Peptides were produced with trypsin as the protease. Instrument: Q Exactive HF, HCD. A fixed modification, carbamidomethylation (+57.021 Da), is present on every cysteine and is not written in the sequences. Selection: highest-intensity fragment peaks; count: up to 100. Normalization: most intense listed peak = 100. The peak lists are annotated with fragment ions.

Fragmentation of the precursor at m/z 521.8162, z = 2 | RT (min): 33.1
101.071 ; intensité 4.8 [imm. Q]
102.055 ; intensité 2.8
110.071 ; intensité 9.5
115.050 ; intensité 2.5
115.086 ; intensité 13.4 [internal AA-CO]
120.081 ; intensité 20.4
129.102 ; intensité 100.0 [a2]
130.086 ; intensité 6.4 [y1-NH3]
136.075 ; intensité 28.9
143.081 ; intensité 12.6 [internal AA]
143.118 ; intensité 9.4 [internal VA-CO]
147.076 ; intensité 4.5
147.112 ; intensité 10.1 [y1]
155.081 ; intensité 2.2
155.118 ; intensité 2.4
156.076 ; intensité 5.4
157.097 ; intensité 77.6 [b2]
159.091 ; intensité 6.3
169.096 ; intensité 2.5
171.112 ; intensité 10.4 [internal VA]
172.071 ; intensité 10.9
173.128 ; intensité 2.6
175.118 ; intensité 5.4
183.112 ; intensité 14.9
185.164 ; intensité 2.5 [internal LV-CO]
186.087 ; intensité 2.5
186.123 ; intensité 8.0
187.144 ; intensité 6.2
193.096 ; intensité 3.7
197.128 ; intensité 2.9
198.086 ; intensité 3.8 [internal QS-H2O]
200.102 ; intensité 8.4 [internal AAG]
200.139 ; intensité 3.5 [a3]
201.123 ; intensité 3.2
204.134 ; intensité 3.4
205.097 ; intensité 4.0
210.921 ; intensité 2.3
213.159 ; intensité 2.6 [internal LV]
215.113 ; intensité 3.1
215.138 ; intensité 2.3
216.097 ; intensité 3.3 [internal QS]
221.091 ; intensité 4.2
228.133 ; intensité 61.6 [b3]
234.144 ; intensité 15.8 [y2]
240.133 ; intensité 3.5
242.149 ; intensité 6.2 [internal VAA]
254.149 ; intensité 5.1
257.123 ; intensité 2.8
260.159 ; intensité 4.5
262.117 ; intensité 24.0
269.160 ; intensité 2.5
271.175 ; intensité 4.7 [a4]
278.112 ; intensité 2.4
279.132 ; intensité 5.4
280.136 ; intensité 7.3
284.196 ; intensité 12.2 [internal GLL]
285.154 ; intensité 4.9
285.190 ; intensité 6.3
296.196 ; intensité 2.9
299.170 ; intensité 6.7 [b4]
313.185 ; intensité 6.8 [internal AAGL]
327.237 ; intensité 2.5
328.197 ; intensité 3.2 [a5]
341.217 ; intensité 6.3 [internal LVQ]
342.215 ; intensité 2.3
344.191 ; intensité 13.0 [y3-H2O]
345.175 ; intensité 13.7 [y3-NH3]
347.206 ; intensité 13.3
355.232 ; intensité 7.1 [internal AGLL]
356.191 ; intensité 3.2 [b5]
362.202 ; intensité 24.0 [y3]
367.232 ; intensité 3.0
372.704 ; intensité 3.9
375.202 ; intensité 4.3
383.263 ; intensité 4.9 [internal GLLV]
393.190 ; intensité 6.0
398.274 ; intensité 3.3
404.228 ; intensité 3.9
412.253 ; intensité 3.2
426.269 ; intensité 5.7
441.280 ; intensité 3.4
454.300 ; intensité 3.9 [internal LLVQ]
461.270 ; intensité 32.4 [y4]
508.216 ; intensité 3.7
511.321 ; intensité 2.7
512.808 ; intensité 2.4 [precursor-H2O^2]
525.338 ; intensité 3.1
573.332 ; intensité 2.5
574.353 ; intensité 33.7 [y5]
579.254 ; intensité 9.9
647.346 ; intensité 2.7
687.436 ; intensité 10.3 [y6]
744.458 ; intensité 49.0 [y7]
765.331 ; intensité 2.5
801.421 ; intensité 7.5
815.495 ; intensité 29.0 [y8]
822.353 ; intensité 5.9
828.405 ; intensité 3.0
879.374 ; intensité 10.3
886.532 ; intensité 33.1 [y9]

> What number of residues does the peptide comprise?
Number of residues: 11.

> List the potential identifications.
1. GVAAGLLVQSK (0.99)

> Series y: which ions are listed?
y1, y2, y3, y4, y5, y6, y7, y8 and y9.

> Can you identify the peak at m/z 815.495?
The peak at m/z 815.495 belongs to y8, i.e. the last 8 residues (AGLLVQSK), charge 1+.

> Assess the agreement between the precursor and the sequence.
Taking 521.8164 as the calculated m/z, the error equals -0.4 ppm.

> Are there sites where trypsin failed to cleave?
No site was missed.